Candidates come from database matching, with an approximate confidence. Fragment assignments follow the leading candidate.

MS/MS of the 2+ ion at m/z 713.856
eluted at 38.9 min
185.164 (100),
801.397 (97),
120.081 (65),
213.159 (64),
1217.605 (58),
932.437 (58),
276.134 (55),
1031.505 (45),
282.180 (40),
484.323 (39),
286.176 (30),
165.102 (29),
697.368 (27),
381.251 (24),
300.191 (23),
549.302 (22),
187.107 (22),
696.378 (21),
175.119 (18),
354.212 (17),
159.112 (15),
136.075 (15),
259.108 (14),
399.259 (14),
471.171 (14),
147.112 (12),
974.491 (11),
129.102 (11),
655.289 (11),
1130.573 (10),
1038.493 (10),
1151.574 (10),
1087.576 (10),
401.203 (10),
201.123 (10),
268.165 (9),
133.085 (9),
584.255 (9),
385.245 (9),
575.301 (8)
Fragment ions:
120.081: imm F
129.102: y1-H2O
147.112: y1
259.108: b2-NH3
276.134: b2
549.302: y5
974.491: y10-CH4SO
1038.493: y10
1087.576: y11-CH4SO
1151.574: y11
Best hit: FQLGEGVM(ox)PASFK
Match confidence: 90%
Modifications: oxidation on M8
Chemical formula: C65H99N15O19S
Matched intensity: 20%
Bond coverage: 4 of 12
Measured neutral mass: 1425.697 Da

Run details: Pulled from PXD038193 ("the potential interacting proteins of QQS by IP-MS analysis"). The sample was prepared from Arabidopsis thaliana. Sample details: material: anthers; time: flower stage 12-15; genotype: QQS overexpression (35S:QQS-GFP); extract: anti-GFP immunoprecipitation. Enzyme: trypsin. The instrument in this experiment was LTQ; ions were fragmented by HCD.